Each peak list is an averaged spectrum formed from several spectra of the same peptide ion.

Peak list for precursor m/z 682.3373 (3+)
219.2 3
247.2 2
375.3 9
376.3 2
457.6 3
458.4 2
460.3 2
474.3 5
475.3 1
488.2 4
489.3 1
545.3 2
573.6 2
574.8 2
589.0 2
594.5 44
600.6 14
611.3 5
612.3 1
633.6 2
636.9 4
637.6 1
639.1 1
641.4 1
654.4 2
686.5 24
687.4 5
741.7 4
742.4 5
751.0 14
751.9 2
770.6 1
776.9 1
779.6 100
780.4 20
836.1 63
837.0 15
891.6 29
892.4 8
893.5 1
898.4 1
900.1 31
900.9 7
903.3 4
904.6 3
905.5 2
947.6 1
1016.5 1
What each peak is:
m/z 474.3: y(4)
m/z 611.3: y(5)
m/z 903.3: y(7)
m/z 1016.5: y(8)
m/z 573.6: y(9)²⁺
m/z 686.5: y(11)²⁺
m/z 751.0: y(12)²⁺
m/z 779.6: y(13)²⁺
m/z 836.1: y(14)²⁺
m/z 900.1: y(15)²⁺
m/z 600.6: y(15)³⁺
m/z 633.6: y(16)³⁺
m/z 247.2: b(2)
m/z 375.3: b(3)
m/z 488.2: b(4)
m/z 219.2: a(2)
m/z 460.3: a(4)
m/z 376.3: b(3) M+1
m/z 475.3: y(4) M+1
m/z 489.3: b(4) M+1
m/z 612.3: y(5) M+1
Suggested sequence: FVQIGEPEEIYEHPTTR
Probability: 0.99
Chemical formula: C92H137N23O30 | Calculated mass: 2043.9902 Da | Matched intensity: 63% | Protein: Putrescine transport ATP-binding protein PotG (potG, P31134) | Location: 228-244 | Order not shown by the fragments: P7-E8, Y11-E12, P14-R17

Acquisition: Origin (species): Escherichia coli. Note that fragmentation was by CID. Low-resolution MS/MS; allow 0.5 m/z on fragment masses.